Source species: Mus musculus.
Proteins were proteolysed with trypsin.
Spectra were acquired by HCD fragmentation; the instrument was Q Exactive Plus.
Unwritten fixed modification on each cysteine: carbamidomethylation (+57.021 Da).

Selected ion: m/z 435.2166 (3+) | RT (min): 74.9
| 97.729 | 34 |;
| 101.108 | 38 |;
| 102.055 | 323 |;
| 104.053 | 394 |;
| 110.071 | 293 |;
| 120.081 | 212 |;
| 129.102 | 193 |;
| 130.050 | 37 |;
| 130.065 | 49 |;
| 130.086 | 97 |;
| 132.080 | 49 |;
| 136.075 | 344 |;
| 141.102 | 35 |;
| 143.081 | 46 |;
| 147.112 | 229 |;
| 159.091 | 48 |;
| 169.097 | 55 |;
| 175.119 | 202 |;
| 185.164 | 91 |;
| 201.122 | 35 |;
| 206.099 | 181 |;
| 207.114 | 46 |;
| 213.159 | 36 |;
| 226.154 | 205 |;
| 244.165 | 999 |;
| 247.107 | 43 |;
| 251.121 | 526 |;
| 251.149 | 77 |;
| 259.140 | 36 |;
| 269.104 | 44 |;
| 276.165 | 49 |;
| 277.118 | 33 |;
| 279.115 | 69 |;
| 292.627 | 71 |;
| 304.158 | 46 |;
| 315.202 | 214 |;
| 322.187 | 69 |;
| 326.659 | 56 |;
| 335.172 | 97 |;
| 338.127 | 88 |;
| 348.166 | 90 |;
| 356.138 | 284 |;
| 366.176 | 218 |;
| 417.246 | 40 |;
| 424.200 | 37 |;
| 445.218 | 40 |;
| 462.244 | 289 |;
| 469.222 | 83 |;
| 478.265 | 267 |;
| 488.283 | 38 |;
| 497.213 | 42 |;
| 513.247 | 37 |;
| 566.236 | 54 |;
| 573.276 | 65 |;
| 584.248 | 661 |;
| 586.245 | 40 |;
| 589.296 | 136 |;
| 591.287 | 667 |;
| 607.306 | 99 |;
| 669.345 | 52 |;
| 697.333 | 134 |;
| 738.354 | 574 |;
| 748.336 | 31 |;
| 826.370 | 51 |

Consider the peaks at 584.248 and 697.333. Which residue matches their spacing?
A residue mass of 113.084, that of leucine or isoleucine (L/I), matches the observed gap of 113.085.

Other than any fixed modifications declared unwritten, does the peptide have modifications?
No, none.

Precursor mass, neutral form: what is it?
1302.628 Da, obtained as 3 × (m/z − 1.00728).

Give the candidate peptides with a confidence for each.
SMHLDIEYAPK, 0.99

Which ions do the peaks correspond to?
147.11	y1
244.17	y2
315.20	y3
478.27	y4
607.31	y5
304.16	y5²⁺
356.14	b3
469.22	b4
584.25	b5
292.63	b5²⁺
697.33	b6
826.37	b7
129.10	y1-H2O
130.09	y1-NH3
226.15	y2-H2O
589.30	y5-H2O
338.13	b3-H2O
566.24	b5-H2O
141.10	int. AP-CO
169.10	int. AP
251.15	int. HL
269.10	int. MH
366.18	int. HLD
497.21	int. MHLD
101.11	immonium K
102.06	immonium E
104.05	immonium M
110.07	immonium H
136.08	immonium Y

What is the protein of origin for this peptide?
Neural cell adhesion molecule 2 (Ncam2, O35136), residues 392 to 402.

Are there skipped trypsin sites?
Zero missed sites.

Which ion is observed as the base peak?
m/z 244.165 is assigned as y2, that is, the last 2 residues (PK), charge 1+.

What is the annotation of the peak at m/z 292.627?
The ion b5²⁺ accounts for m/z 292.627: the first 5 residues (SMHLD), charge 2+.